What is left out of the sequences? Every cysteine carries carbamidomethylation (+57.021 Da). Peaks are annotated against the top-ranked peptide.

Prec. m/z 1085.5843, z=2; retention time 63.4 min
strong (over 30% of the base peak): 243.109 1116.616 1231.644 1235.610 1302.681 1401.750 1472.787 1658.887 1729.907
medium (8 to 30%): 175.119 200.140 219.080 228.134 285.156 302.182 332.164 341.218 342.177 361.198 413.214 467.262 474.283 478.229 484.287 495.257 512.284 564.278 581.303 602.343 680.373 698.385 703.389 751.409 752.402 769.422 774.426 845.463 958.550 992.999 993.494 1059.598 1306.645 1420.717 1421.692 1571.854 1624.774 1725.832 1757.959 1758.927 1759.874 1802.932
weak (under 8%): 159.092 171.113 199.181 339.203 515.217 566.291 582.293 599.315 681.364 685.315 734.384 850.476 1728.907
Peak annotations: 159.092 (W immonium), 171.113 (b2), 175.119 (y1), 200.140 (int LN-CO), 228.134 (int LN), 243.109 (int NQ), 285.156 (b3), 341.218 (int VAVA), 342.177 (int NQV), 361.198 (y2), 413.214 (b4), 474.283 (y3), 484.287 (a5), 495.257 (b5-NH3), 512.284 (b5), 581.303 (b6-H2O), 582.293 (b6-NH3), 599.315 (b6), 602.343 (y4), 680.373 (b7-H2O), 698.385 (b7), 703.389 (y5), 751.409 (b8-H2O), 769.422 (b8), 774.426 (y6), 845.463 (y7), 850.476 (b9-H2O), 958.550 (y8), 1059.598 (y9), 1116.616 (y10), 1231.644 (y11), 1302.681 (y12), 1401.750 (y13), 1472.787 (y14), 1571.854 (y15), 1658.887 (y16), 1757.959 (y17)
Top hit: GLNQVSVAVADGTLAATQIWR
Confidence: near certain
Chemical formula: C95H156N28O30
Calculated mass: 2169.1542 Da
Precursor mass error: -0.1 ppm
Share of listed intensity explained: 73%
Bonds covered: 19 of 20
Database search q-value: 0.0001
From protein: Slr0600 protein (slr0600, P74746)
Species: Synechocystis sp.
Observed mass: 2169.154 Da

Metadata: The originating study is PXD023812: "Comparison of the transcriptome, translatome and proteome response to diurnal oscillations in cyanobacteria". Species of origin: Synechocystis sp. PCC 6803 substr. GT-I. The sample: strain: PCC 6803 substrain GT-I; material: cells; medium: BG-11; setting: turbidostat photobioreactor, artificial day-night light regime, 7% CO2. Digestion of the proteins employed trypsin. Recorded with HCD fragmentation (instrument: Q Exactive HF).